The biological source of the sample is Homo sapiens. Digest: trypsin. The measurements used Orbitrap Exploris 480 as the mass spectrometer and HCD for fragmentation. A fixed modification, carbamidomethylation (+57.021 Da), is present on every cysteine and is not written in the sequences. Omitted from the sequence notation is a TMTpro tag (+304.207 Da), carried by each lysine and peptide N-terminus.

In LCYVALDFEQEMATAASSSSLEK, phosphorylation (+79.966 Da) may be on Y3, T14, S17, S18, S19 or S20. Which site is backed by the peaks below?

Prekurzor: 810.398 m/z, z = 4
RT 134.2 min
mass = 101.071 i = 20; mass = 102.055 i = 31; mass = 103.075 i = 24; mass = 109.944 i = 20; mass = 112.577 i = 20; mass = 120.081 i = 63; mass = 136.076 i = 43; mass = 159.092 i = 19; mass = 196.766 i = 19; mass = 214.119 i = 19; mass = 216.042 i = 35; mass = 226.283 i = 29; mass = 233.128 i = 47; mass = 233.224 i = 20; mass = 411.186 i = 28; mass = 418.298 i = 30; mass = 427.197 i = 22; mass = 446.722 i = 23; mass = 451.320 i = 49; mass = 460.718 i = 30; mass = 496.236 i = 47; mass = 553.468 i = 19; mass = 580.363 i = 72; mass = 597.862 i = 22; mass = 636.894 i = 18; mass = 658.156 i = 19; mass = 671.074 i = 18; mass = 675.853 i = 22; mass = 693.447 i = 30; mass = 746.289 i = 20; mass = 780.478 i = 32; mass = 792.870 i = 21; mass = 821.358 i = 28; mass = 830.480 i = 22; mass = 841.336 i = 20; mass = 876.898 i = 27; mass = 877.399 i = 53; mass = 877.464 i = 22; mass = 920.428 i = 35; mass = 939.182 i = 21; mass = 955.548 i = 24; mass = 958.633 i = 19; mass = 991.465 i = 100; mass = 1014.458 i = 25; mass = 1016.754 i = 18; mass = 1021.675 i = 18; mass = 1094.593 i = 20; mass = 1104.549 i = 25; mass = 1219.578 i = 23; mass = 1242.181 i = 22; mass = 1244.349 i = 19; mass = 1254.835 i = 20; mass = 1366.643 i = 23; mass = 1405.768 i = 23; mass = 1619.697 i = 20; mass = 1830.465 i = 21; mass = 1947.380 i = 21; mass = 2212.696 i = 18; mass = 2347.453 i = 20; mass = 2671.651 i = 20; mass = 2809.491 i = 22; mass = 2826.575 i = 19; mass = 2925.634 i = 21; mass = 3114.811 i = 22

Agreement with b3 at 821.358, b4 at 920.428 and b5 at 991.465 is found for Y3 but not for T14. The modification must be on Y3, not on S17, to fit b3 at 821.358, b4 at 920.428 and b5 at 991.465. The assignment to Y3 agrees with b3 at 821.358, b4 at 920.428 and b5 at 991.465, while the assignment to S18 does not. The modification sits at Y3, so the peptide is LCY[+79.9663]VALDFEQEMATAASSSSLEK.

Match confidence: very high
Ion assignments: [(991.47, "b5"), (580.36, "y2"), (120.08, "immonium F"), (451.32, "y1"), (136.08, "immonium Y"), (216.04, "immonium Y(ph)"), (920.43, "b4"), (780.48, "y4"), (102.06, "immonium E"), (693.45, "y3"), (418.30, "b1"), (821.36, "b3"), (1104.55, "b6"), (1219.58, "b7"), (1366.64, "b8"), (1094.59, "y8-H2O"), (101.07, "immonium Q")]